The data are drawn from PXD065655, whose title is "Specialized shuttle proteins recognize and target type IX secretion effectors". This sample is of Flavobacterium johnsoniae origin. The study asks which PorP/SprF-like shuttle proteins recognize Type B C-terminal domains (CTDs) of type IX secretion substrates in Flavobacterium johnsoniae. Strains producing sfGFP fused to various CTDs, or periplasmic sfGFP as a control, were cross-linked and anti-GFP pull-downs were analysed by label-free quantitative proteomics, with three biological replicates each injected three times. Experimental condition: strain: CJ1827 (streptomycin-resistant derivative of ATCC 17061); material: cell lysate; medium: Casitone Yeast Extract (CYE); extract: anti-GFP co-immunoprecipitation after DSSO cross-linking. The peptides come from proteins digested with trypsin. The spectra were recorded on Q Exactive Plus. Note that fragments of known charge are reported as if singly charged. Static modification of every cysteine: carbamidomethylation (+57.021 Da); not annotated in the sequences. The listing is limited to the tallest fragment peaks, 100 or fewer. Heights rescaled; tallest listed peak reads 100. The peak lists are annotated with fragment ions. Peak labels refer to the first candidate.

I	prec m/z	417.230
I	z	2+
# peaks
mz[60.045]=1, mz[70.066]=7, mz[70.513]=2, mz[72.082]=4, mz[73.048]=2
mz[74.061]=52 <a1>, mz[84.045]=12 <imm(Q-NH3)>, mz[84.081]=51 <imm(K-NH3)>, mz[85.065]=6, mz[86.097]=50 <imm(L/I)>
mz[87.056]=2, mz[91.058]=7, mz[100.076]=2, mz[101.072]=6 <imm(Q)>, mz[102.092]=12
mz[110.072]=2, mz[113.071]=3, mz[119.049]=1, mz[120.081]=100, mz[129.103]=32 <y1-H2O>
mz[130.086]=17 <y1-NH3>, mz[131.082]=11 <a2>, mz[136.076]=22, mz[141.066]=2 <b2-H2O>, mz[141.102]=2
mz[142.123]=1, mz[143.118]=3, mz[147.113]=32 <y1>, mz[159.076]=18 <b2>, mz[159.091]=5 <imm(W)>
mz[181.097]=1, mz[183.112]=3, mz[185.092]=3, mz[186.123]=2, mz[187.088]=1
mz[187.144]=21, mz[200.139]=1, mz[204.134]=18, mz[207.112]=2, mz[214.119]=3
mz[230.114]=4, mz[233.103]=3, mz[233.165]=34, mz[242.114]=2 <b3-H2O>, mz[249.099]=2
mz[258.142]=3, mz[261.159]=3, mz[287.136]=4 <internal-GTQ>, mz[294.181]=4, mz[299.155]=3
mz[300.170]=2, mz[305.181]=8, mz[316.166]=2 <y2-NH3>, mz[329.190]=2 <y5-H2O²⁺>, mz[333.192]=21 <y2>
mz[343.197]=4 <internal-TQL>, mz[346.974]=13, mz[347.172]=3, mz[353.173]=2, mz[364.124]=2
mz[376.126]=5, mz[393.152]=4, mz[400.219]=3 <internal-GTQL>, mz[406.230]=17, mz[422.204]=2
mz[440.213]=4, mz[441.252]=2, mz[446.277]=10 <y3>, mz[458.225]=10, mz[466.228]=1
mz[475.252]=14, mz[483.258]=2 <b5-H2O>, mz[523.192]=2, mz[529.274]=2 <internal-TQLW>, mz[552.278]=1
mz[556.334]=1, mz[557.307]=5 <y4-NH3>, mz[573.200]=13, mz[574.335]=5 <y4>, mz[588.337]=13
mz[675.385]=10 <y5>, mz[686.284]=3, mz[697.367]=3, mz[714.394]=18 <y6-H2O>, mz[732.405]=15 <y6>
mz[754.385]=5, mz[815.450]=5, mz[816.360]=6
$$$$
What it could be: {"TGTQLWK": 0.95, "TGTQIWK": 0.05}
Molecular formula: C38H60N10O11
Theoretical neutral mass: 832.4443 Da
Bond coverage: 6 of 6
Order taken from the database: none